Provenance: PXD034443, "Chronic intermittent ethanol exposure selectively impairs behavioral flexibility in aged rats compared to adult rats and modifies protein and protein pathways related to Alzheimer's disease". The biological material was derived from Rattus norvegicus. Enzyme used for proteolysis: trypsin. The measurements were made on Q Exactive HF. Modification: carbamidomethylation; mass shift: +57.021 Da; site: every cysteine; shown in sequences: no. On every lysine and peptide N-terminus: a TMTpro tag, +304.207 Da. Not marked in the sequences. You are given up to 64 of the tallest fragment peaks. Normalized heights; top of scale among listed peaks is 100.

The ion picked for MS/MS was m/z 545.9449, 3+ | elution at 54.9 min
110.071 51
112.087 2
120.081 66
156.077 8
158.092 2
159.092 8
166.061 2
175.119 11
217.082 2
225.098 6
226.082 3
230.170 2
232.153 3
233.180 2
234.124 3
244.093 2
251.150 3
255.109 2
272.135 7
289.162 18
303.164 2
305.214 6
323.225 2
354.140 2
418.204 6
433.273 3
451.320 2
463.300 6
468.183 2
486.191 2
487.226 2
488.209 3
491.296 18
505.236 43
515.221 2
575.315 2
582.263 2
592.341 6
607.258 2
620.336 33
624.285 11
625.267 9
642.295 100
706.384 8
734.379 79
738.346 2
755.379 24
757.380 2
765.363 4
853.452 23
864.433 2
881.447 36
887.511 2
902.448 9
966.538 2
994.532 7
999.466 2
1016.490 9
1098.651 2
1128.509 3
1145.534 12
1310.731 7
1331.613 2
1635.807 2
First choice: WENFIHSENR [99%]
Mods: only the fixed ones
Molecular formula: C67[13C]7H107N19[15N]2O21
Mass error: +0.2 ppm
Backbone bonds with an ion: 9 of 9
Protein match: Casein kinase II subunit alpha (Csnk2a2, F7FH41)
Order not fixed by the main ion series: none
Marked peaks:
110.071 51 imm(H)
112.087 2 imm(R-NH3)
120.081 66 imm(F)
156.077 8 ?
158.092 2 y1-NH3
159.092 8 imm(W)
166.061 2 ?
175.119 11 y1
217.082 2 int(SE)
225.098 6 int(HS)
226.082 3 int(EN-H2O)
230.170 2 ?
232.153 3 ?
233.180 2 ?
234.124 3 ?
244.093 2 int(EN)
251.150 3 int(IH)
255.109 2 ?
272.135 7 y2-NH3
289.162 18 y2
303.164 2 ?
305.214 6 cleaved tag
323.225 2 ?
354.140 2 int(HSE)
418.204 6 y3
433.273 3 ?
451.320 2 ?
463.300 6 a1
468.183 2 int(HSEN)
486.191 2 ?
487.226 2 y4-H2O
488.209 3 y4-NH3
491.296 18 b1
505.236 43 y4
515.221 2 ?
575.315 2 ?
582.263 2 ?
592.341 6 a2
607.258 2 ?
620.336 33 b2
624.285 11 y5-H2O
625.267 9 y5-NH3
642.295 100 y5
706.384 8 a3
734.379 79 b3
738.346 2 y6-NH3
755.379 24 y6
757.380 2 ?
765.363 4 ?
853.452 23 a4
864.433 2 ?
881.447 36 b4
887.511 2 ?
902.448 9 y7
966.538 2 a5
994.532 7 b5
999.466 2 y8-NH3
1016.490 9 y8
1098.651 2 ?
1128.509 3 y9-NH3
1145.534 12 y9
1310.731 7 ?
1331.613 2 ?
1635.807 2 ?